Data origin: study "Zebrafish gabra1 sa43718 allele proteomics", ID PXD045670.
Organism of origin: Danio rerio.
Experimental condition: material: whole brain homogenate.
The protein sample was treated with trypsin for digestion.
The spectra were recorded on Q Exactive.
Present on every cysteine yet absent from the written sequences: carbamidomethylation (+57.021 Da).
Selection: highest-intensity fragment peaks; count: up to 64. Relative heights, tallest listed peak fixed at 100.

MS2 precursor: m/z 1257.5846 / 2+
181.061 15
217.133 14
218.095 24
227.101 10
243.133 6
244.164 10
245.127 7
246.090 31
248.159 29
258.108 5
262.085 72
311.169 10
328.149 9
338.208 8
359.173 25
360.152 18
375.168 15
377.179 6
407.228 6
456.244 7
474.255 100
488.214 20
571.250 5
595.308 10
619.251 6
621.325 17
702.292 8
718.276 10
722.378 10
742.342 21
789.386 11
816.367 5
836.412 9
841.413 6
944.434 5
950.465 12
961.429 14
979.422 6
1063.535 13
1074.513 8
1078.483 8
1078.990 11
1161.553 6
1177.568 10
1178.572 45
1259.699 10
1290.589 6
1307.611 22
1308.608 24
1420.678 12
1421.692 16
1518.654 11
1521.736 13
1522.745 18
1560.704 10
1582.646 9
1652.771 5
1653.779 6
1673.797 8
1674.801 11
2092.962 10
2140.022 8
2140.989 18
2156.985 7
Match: NM[Oxidation]IPFDQMTIEDLNNTFPETK [fair]; else NMIPFDQM[Oxidation]TIEDLNNTFPETK [speculative]
From protein: ATP synthase subunit d, mitochondrial (atp5pd, Q6PC77)
Protein positions: 124-144
Neutral mass: 2513.155 Da
Labelled peaks, taking the likeliest candidate: {"y2": 248.16, "y4": 474.26, "y5": 621.33, "y6": 722.38, "y7": 836.41, "y8": 950.47, "y9": 1063.54, "y10": 1178.57, "y11": 1307.61, "y12": 1420.68, "y13": 1521.74, "y14": 1652.77, "y18": 2140.02, "b2": 262.09, "b3": 375.17, "y4-H2O": 456.24, "y10-NH3": 1161.55, "y11-NH3": 1290.59, "b3-CH4SO": 311.17, "PF-CO internal": 217.13, "PE internal": 227.10, "IE internal": 243.13, "PF internal": 245.13, "PET internal": 328.15, "PFD internal": 360.15, "PFDQ internal": 488.21, "PFDQM internal": 619.25, "y11 isotope": 1308.61, "y12 isotope": 1421.69, "y13 isotope": 1522.75, "y14 isotope": 1653.78}